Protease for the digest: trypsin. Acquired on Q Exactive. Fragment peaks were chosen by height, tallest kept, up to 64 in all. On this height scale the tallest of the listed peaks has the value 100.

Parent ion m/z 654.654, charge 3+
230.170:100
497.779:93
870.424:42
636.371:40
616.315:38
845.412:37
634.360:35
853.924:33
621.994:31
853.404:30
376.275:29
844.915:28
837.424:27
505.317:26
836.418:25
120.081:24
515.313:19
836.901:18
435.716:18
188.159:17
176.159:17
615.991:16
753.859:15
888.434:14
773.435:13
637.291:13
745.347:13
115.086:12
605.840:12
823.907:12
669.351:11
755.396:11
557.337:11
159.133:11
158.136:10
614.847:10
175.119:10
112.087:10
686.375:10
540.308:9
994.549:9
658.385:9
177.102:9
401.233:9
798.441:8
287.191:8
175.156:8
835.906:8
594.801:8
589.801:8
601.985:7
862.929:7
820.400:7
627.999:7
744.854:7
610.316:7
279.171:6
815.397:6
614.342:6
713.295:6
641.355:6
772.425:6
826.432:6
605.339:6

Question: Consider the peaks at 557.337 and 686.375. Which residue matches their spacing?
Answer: Gap: 129.038 | Match: glutamate (E) | Residue mass: 129.043

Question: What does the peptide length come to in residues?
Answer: Residue count: 12.

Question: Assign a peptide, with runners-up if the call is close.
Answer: [+229.1629]-GNRES[+79.9663]DGFREEK[+229.1629] - very high, 99%

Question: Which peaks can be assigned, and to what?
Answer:
m/z 112.09: immonium R-NH3
m/z 120.08: immonium F
m/z 230.17: intact tag
m/z 279.17: b3++
m/z 287.19: b1
m/z 376.28: y1
m/z 401.23: b2
m/z 435.72: b6-H3PO4++
m/z 497.78: y6++
m/z 505.32: y2
m/z 540.31: b3-NH3
m/z 557.34: b3
m/z 589.80: y8-H3PO4++
m/z 621.99: prec-H3PO4+++
m/z 634.36: y3
m/z 658.39: a4
m/z 669.35: b4-NH3
m/z 686.38: b4
m/z 744.85: b11-H3PO4++
m/z 755.40: b5-H3PO4
m/z 773.44: y4-NH3
m/z 870.42: b6-H3PO4
m/z 994.55: y6

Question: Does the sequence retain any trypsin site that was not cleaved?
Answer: The number of missed sites is 2: after R3 and R9.

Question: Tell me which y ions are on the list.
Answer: y1, y2, y3 and y6.